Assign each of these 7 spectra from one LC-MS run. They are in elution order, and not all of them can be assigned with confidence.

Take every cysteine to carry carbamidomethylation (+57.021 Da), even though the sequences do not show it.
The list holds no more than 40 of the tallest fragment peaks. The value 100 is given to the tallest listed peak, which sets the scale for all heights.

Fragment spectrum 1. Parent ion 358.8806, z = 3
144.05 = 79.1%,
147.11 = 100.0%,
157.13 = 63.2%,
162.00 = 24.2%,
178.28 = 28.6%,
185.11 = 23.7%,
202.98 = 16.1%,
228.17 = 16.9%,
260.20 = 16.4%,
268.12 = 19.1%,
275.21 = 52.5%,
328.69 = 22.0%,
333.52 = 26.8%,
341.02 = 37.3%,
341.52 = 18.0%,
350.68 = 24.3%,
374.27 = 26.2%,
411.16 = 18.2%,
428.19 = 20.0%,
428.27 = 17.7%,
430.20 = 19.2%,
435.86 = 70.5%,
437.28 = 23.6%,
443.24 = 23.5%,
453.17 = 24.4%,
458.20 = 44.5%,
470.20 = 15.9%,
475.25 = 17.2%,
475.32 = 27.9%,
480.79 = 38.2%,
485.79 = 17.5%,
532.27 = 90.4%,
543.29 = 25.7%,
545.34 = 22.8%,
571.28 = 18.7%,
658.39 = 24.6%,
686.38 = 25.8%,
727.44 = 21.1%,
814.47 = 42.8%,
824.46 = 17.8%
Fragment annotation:
147.11 y1
275.21 y2
374.27 y3
475.32 y4
437.28 y7(2+)
480.79 y8(2+)
428.27 y7-H2O(2+)
470.20 b4-NH3
Assignment: NSERITVKK
Conf.: 0.99
Measured neutral mass: 1073.620 Da
Order taken from the database: E3-I5

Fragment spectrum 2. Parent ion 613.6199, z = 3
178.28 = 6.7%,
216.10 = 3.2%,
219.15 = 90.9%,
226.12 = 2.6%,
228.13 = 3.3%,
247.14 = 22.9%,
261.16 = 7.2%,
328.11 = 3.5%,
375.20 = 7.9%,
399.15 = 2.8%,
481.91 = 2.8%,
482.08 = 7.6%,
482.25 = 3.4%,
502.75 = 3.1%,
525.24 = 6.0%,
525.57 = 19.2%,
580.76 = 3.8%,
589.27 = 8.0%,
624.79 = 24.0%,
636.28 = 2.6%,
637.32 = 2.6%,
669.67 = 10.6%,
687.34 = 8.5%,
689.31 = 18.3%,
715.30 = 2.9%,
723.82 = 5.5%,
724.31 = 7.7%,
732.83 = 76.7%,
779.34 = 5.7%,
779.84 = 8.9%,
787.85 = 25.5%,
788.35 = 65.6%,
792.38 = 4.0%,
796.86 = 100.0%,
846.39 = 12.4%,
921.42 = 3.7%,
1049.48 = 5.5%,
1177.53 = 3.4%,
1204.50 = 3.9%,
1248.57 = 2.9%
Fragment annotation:
261.16 y2
636.28 y5
792.38 y6
921.42 y7
1049.48 y8
525.24 y8(2+)
1177.53 y9
589.27 y9(2+)
1248.57 y10
624.79 y10(2+)
689.31 y11(2+)
732.83 y12(2+)
796.86 y13(2+)
846.39 y14(2+)
247.14 b2
375.20 b3
580.76 y9-NH3(2+)
723.82 y12-H2O(2+)
724.31 y12-NH3(2+)
787.85 y13-H2O(2+)
788.35 y13-NH3(2+)
219.15 a2
216.10 internal QS
228.13 internal VQ
Assignment: FVQSEAQQERCSQNK
Conf.: 0.99
Measured neutral mass: 1837.838 Da
Order taken from the database: C11-Q13, N14-K15

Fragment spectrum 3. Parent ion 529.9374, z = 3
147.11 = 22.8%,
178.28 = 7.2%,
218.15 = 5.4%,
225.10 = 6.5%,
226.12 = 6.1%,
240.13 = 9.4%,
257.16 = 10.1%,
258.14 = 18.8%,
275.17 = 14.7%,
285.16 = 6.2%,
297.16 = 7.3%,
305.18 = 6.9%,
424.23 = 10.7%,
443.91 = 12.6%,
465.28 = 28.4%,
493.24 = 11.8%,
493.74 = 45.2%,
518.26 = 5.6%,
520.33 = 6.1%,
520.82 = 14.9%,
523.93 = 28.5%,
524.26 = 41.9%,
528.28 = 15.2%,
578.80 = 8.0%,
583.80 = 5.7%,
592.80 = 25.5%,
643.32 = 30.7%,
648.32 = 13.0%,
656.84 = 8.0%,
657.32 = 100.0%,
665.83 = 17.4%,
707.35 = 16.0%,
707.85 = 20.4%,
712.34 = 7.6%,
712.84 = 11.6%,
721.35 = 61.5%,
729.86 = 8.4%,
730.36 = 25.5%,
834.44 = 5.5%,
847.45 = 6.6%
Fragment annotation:
147.11 y1
275.17 y2
443.91 y10(3+)
657.32 b5
528.28 b8(2+)
592.80 b9(2+)
721.35 b11(2+)
257.16 y2-H2O
258.14 y2-NH3
583.80 b9-H2O(2+)
648.32 b10-H2O(2+)
712.34 b11-H2O(2+)
712.84 b11-NH3(2+)
523.93 precursor-H2O(3+)
524.26 precursor-NH3(3+)
Assignment: EEERLRLEEEQK
Conf.: 0.90
Measured neutral mass: 1586.790 Da
Order taken from the database: E3-L5, R6-E8

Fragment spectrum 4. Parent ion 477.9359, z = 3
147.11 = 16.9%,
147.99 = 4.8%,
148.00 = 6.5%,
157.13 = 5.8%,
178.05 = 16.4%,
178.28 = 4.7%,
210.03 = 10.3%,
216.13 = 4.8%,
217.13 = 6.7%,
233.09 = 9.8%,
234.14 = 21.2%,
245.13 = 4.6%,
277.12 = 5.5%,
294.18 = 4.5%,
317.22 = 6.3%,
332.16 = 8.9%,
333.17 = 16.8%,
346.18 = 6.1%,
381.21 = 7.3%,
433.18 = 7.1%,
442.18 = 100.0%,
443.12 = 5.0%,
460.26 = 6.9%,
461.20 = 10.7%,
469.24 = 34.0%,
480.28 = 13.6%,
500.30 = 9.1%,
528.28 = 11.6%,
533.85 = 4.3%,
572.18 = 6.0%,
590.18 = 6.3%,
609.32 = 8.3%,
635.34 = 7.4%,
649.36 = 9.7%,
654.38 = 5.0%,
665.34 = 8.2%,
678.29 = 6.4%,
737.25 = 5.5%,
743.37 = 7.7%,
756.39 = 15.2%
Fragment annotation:
147.11 y1
500.30 b4
Assignment: RIMVLDCQLRK
Conf.: 0.60
Could also be: another sequence or form - 0.40
Measured neutral mass: 1430.786 Da

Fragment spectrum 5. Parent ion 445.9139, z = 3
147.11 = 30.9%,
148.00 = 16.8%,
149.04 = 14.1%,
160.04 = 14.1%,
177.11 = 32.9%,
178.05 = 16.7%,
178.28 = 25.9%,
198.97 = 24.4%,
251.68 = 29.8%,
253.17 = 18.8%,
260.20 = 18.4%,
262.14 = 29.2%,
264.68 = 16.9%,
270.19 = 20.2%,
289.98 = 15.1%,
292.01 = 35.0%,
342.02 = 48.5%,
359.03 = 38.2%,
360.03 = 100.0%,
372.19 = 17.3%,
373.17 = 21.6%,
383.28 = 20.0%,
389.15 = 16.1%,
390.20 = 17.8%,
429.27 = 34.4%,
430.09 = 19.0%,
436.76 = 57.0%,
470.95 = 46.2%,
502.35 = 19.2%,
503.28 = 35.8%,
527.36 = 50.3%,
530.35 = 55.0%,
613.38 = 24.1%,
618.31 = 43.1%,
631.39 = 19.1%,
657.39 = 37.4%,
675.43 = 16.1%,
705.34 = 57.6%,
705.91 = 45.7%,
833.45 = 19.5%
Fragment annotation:
147.11 y1
262.14 y2
390.20 y3
503.28 y4
618.31 y5
705.34 y6
270.19 b2
383.28 b3
530.35 b4
631.39 b5
833.45 b7
372.19 y3-H2O
373.17 y3-NH3
253.17 b2-NH3
613.38 b5-H2O
502.35 a4
Assignment: IRLFTSDLQDK
Conf.: 0.99
Measured neutral mass: 1334.720 Da
Order taken from the database: I1-R2

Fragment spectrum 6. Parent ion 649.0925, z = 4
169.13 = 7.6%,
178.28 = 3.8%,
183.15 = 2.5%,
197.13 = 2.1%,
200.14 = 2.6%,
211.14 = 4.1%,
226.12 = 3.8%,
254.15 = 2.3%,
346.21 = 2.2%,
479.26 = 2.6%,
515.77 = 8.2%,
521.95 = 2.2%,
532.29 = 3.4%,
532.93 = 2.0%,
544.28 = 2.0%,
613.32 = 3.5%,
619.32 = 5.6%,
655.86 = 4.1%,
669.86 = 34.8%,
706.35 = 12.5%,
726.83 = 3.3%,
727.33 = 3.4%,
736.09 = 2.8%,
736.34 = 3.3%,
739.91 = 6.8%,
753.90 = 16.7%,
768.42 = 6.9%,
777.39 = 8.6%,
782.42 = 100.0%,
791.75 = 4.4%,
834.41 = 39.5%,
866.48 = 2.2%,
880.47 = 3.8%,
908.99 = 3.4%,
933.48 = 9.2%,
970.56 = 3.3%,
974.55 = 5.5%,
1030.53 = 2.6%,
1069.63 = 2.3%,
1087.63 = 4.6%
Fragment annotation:
346.21 y3
532.29 y4
619.32 y5
706.35 y6
777.39 y7
834.41 y8
933.48 y9
1030.53 y10
515.77 y10(2+)
544.28 y11(2+)
613.32 b12(2+)
669.86 b13(2+)
479.26 b14(3+)
753.90 b15(2+)
782.42 b16(2+)
521.95 b16(3+)
880.47 b18(2+)
908.99 b19(2+)
200.14 y2-H2O
169.13 internal PV-CO
183.15 internal LP-CO
197.13 internal PV
211.14 internal LP
226.12 internal GPA
254.15 internal GPV
Assignment: SGRMGPAMLRPALPAGPVGASSWQAK
Conf.: 0.90
Measured neutral mass: 2592.341 Da
Order taken from the database: S1-A12, Q24-K26

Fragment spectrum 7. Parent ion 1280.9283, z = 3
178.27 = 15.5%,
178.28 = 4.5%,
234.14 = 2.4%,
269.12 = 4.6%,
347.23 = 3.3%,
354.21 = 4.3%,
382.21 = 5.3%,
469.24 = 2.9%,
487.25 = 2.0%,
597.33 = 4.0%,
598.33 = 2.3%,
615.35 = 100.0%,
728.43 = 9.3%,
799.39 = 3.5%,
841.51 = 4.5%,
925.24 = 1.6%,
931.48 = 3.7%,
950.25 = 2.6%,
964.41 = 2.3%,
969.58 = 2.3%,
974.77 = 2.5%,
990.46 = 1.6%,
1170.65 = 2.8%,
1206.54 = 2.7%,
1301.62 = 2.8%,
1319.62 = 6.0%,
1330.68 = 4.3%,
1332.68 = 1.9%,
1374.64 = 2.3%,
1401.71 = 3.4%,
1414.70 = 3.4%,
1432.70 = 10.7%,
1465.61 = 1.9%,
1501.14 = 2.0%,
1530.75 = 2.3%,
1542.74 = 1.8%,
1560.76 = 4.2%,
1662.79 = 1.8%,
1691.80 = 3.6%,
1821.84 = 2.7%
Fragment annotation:
234.14 y2
347.23 y3
615.35 y6
728.43 y7
841.51 y8
969.58 y10
1170.65 y12
1330.68 y13
1401.71 y14
1530.75 y15
1206.54 b12
1319.62 b13
1432.70 b14
1560.76 b15
1691.80 b16
597.33 y6-H2O
1301.62 b13-H2O
1414.70 b14-H2O
1542.74 b15-H2O
269.12 internal PGN
382.21 internal IPGN
469.24 internal PGNLS
Assignment: ELSPHSGPSGEQLIQMETEEMEACSNGALIPGNLSK
Conf.: 0.90
Measured neutral mass: 3839.763 Da
Order taken from the database: E1-Q12, E17-M21, S25-N26, G27-A28, P31-N33, S35-K36

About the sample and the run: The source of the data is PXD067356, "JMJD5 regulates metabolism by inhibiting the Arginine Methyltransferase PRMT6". Species listed for the study: Homo sapiens and Mus musculus. Experimental condition: genotype: JMJD5 wild type. Digestion was done with trypsin. Fragmentation by HCD; spectra measured on Orbitrap Fusion Lumos.